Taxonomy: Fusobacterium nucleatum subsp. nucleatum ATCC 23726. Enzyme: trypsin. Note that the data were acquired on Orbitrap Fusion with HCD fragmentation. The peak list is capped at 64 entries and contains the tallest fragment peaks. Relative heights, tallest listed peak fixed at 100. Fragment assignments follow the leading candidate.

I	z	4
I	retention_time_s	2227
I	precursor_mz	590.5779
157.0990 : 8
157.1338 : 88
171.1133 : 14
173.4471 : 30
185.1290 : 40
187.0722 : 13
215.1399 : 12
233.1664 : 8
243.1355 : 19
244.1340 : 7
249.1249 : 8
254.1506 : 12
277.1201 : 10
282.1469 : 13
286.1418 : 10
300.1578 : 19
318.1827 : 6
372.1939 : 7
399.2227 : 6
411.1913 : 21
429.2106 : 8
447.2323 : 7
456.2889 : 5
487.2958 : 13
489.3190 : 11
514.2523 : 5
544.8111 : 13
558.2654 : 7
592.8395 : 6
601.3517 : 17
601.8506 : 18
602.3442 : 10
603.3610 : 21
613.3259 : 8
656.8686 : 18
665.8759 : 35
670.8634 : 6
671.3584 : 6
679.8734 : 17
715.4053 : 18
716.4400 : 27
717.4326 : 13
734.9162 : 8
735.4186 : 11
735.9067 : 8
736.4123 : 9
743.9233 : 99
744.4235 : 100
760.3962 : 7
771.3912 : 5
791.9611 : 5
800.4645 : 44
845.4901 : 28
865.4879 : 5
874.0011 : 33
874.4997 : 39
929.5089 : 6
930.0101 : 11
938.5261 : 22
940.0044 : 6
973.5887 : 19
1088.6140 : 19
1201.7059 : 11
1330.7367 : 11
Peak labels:
489.3190 y4
603.3610 y5 +N
716.4400 y6 +I
845.4901 y7 +E
973.5887 y8 +K
487.2958 y8++
1088.6140 y9 +D
544.8111 y9++
1201.7059 y10 +L
601.3517 y10++
1330.7367 y11 +E
665.8759 y11++
715.4053 y12++ +V
743.9233 y13++ +G
800.4645 y14++ +L
874.0011 y15++ +F
938.5261 y16++ +E
185.1290 b2 +AL
613.3259 b6
760.3962 b7 +F
592.8395 y10-NH3++
656.8686 y11-H2O++
734.9162 y13-H2O++
735.4186 y13-NH3++
791.9611 y14-NH3++
865.4879 y15-NH3++
929.5089 y16-H2O++
930.0101 y16-NH3++
157.1338 a2
157.0990 GV internal
171.1133 GL internal
187.0722 EG internal
215.1399 LE-CO internal
243.1355 LE internal
249.1249 EF-CO internal
277.1201 EF internal
282.1469 LEG-H2O internal
286.1418 GVE internal
300.1578 LEG internal
318.1827 FLG internal
601.8506 y10++ M+1
744.4235 y13++ M+1
874.4997 y15++ M+1
Match: ALEGLEFLGVELDKEINSVRK 99%
PTMs: none; Molecular formula: C105H175N27O34; Theoretical neutral mass: 2358.2795 Da; Cleavages seen: 14 of 20; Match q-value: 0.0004; Source protein: Acetate kinase (ackA, Q8RED7); Residues: 343-363; Protein's organism: Fusobacterium nucleatum; Observed mass: 2358.282 Da